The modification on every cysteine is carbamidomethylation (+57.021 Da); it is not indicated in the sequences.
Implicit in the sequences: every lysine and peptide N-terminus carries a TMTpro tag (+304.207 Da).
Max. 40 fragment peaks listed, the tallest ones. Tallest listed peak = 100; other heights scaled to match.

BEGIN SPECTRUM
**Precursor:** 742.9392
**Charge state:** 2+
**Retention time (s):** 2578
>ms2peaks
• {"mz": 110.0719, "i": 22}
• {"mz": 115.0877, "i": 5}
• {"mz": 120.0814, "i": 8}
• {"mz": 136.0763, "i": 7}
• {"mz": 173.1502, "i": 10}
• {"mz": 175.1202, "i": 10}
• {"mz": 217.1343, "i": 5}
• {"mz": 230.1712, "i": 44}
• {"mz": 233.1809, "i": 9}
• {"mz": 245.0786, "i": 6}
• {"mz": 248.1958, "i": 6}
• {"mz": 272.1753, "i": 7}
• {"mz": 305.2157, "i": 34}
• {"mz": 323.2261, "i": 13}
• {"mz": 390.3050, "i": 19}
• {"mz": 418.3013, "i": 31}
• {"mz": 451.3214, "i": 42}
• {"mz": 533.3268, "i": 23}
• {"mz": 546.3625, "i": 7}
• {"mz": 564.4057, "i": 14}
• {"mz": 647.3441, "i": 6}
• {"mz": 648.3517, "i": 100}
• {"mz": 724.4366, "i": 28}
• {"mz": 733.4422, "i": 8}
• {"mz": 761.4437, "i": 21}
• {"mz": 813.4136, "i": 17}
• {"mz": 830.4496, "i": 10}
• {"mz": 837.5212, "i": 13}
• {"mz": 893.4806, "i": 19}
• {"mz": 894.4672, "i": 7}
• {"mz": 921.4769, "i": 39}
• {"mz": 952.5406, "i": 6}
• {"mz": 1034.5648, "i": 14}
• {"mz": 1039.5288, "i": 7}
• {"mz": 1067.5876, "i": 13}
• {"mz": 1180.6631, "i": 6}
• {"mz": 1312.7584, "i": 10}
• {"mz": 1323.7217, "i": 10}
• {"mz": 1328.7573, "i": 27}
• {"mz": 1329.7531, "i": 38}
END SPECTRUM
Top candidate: LDDICLK (prob. 99%)
Mods: only the fixed ones; Chemical formula: C53[13C]14H115N11[15N]4O19S; Monoisotopic mass: 1483.8565 Da; Error: +4.9 ppm; Intensity explained: 59%; From protein: Calmodulin-regulated spectrin-associated protein 1 (Camsap1, A2AHC3); Organism: Mus musculus; Measured neutral mass: 1483.864 Da
Interpreted peaks: y1 = 451.3214; y2 = 564.4057; y3 = 724.4366; y4 = 837.5212; y5 = 952.5406; y6 = 1067.5876; b1 = 418.3013; b2 = 533.3268; b3 = 648.3517; b4 = 761.4437; b5 = 921.4769; b6 = 1034.5648; a1 = 390.3050; a4 = 733.4422; a5 = 893.4806; whole tag = 305.2157

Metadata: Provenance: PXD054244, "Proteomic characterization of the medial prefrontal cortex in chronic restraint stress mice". Species sampled: Mus musculus. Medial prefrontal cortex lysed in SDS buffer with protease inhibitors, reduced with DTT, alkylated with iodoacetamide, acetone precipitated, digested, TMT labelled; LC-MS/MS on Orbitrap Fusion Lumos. The sample: material: medial prefrontal cortex. Enzymatic digestion was performed using trypsin. The measurements were made on Orbitrap Fusion Lumos.